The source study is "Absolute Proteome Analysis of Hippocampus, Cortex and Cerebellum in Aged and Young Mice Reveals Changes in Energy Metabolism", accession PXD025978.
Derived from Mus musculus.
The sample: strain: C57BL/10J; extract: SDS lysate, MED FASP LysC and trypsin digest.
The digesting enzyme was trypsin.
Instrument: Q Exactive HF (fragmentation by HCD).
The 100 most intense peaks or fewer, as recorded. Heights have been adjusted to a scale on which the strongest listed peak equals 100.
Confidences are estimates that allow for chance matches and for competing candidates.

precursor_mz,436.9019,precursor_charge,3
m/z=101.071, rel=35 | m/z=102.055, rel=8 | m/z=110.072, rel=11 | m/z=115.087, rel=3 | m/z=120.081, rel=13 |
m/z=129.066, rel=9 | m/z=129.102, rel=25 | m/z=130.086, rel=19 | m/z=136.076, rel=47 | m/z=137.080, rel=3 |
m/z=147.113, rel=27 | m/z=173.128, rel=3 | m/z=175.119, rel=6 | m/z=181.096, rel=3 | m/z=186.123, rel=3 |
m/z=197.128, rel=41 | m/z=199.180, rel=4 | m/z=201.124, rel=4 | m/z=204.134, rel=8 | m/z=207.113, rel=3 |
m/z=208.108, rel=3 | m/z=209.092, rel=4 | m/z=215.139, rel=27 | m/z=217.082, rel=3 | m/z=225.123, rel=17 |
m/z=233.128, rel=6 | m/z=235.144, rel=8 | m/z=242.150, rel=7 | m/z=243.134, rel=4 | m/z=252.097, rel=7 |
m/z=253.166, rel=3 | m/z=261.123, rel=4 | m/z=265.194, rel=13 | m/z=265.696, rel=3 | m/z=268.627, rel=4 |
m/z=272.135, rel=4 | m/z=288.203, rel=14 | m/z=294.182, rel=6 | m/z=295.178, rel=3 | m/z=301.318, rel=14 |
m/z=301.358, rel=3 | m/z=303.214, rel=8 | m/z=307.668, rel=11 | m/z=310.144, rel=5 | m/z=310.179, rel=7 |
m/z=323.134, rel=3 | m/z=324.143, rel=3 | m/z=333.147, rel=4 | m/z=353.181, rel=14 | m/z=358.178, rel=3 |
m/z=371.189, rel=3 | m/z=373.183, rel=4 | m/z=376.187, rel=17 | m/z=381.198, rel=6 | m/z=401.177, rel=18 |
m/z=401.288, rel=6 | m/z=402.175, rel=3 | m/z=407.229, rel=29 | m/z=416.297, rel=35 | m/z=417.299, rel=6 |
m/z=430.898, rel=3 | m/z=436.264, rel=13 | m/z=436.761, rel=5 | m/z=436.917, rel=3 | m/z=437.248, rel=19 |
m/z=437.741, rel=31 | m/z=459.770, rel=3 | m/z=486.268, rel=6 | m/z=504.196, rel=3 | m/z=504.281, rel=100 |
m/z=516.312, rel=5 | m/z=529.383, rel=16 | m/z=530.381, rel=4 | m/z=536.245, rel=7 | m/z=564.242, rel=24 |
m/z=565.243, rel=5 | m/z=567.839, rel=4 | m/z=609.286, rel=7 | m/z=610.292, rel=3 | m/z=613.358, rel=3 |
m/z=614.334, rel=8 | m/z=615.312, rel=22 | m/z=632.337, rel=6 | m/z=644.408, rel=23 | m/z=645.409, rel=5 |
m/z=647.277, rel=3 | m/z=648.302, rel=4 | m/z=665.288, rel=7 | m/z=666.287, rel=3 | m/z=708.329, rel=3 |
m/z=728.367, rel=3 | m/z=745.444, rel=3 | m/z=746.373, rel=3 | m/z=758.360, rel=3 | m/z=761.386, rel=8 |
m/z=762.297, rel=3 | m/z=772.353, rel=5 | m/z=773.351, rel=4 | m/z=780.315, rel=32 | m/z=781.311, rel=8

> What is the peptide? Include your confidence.
DREYTDIIRK
Estimated probability: 99%

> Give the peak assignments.
immonium E at 102.055, y1-H2O+ at 129.102, y1-NH3+ at 130.086, immonium Y at 136.076, immonium Y M+1 at 137.080, y1+ at 147.113, y4++ at 265.194, y4++ M+1 at 265.696, b2+ at 272.135, y2+ at 303.214, b5-H2O++ at 324.143, b5++ at 333.147, a3+ at 373.183, b3+ at 401.177, y3+ at 416.297, y3+ M+1 at 417.299, precursor-H2O+++ at 430.898, y4+ at 529.383, a4+ at 536.245, b4+ at 564.242, b4+ M+1 at 565.243, y5+ at 644.408, y5+ M+1 at 645.409, b5-H2O+ at 647.277, b5+ at 665.288, b5+ M+1 at 666.287, b6-H2O+ at 762.297, b6+ at 780.315

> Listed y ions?
y1, y2, y3, y4 and y5.

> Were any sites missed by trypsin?
2, on the C-terminal side of R2 and R9.